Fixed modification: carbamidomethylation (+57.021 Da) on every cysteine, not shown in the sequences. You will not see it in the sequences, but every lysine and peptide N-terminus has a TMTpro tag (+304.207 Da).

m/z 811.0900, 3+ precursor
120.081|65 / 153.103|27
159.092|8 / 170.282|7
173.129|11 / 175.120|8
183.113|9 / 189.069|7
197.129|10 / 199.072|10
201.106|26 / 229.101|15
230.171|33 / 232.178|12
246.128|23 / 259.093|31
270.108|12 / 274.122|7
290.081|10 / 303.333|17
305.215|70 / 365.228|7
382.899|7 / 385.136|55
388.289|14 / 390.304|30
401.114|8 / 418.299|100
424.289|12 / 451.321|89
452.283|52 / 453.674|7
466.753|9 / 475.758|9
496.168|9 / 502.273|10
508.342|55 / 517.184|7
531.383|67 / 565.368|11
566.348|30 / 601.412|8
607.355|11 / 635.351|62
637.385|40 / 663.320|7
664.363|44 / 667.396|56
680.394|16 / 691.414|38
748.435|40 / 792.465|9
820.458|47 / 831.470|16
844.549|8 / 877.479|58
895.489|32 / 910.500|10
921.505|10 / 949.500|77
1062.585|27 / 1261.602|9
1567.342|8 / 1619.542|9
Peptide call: LLCEELCSLNPMTDK (confidence 99%)
Mods: only the fixed ones | Theoretical neutral mass: 2430.2454 Da | Precursor mass error: +1.1 ppm | Backbone bonds with an ion: 10 of 14 | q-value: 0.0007 | Protein match: DIS3-like exonuclease 2 (Dis3l2, A0A0G2K6W6) | Position in protein: 459-473 | Species: Rattus norvegicus | Residues whose order the peaks leave open: C7-N10, P11-M12
Annotated peaks:
b1	418.299
y1	451.321
b5	949.500
whole tag	305.215
b2	531.383
y5-H2O	877.479
y3	667.396
b4	820.458
b3	691.414
y5	895.489
a1	390.304
y2	566.348
b6	1062.585
a5	921.505
a4	792.465

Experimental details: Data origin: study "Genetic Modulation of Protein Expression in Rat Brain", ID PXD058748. Sample: Rattus norvegicus. Recorded for this sample: material: whole brain. The peptides result from digestion with trypsin. The fragmentation method was HCD, and the measurements were made on Orbitrap Fusion.